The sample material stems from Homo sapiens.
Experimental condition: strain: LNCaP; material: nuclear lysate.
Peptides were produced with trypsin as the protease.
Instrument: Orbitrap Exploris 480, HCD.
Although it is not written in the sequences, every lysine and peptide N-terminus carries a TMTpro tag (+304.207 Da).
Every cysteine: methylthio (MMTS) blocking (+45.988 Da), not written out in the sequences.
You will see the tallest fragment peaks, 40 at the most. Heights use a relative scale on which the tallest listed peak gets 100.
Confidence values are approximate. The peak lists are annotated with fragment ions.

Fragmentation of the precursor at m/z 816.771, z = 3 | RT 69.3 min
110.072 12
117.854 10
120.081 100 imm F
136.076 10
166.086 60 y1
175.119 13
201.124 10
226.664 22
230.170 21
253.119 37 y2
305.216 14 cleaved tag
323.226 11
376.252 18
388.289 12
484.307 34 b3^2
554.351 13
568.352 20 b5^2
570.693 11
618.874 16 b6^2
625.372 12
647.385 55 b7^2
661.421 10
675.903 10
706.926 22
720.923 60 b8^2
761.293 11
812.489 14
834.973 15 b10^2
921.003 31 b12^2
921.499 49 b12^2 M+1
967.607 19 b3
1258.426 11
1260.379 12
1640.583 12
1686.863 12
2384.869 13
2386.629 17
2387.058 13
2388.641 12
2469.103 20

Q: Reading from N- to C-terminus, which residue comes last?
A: Phenylalanine [F].

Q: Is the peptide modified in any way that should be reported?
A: None.

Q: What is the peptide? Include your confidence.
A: KTEPATGFIDGDLIESF
Confidence in the match: secure
Also possible: none close

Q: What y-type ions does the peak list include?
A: y1 and y2.

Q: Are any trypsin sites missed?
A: 1 left uncut: after K1.